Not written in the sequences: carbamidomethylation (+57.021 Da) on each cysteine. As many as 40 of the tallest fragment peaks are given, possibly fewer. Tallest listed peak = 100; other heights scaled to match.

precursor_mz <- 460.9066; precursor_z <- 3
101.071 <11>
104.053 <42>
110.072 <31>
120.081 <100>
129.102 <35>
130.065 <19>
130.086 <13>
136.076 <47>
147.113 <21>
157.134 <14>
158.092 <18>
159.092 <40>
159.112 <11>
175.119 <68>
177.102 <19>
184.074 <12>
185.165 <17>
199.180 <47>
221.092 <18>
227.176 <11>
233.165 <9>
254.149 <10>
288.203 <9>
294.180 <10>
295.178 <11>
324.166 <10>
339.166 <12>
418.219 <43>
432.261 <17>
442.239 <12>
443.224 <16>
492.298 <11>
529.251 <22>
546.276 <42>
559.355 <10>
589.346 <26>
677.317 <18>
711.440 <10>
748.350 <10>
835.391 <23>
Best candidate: LIYGVSAMQGWR
Estimated probability: 99%
Precursor error: -2.9 ppm
Fragment assignments: 175.119 y1, 418.219 y3, 546.276 y4, 677.317 y5, 339.166 y5++, 748.350 y6, 835.391 y7, 227.176 b2, 158.092 y1-NH3, 529.251 y4-NH3, 199.180 a2, 221.092 int YG, 101.071 immonium Q, 104.053 immonium M, 136.076 immonium Y, 159.092 immonium W

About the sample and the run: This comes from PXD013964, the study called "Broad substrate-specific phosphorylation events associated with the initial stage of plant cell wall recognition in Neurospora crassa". The sample is from Neurospora crassa. Recorded for this sample: strain: FGSC 2489; genotype: wild type; medium: Vogel's salts, pre-grown on 2% sucrose; treatment: glucomannodextrins; dose: 2 mM; time: 2 minute. Protein digestion was performed with trypsin. Instrument: Q Exactive.